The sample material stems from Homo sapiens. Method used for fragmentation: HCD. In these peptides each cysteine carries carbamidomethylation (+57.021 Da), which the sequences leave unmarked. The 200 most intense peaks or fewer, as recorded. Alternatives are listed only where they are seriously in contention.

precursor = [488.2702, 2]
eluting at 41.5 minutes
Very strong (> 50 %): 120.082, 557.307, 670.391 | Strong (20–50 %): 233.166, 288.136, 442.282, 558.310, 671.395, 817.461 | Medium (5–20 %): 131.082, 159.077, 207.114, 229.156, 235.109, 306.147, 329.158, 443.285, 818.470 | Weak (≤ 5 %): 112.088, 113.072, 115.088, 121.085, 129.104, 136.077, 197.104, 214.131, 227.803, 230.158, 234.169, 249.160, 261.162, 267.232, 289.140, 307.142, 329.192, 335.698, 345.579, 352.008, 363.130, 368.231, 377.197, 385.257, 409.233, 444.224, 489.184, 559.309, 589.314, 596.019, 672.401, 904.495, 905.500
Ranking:
1. ASFLDGRPL (very high, 99%)
Mods: none
Theoretical neutral mass: 974.5185 Da
Intensity explained: 95%
Fragment assignments:
* 112.088 = imm. R-NH3
* 120.082 = imm. F
* 121.085 = imm. F isotope
* 131.082 = a2
* 159.077 = b2
* 207.114 = int(SF-CO)
* 214.131 = int(GR)
* 229.156 = y2
* 230.158 = y2 isotope
* 233.166 = int(FL-CO)
* 234.169 = int(FL-CO) isotope
* 235.109 = int(SF)
* 261.162 = int(FL)
* 288.136 = b3-H2O
* 289.140 = b3-H2O isotope
* 306.147 = b3
* 329.158 = int(DGR)
* 335.698 = y6++
* 368.231 = y3-NH3
* 385.257 = y3
* 409.233 = y7++
* 442.282 = y4
* 443.285 = y4 isotope
* 557.307 = y5
* 558.310 = y5 isotope
* 559.309 = y5 2nd isotope
* 670.391 = y6
* 671.395 = y6 isotope
* 672.401 = y6 2nd isotope
* 817.461 = y7
* 818.470 = y7 isotope
* 904.495 = y8
* 905.500 = y8 isotope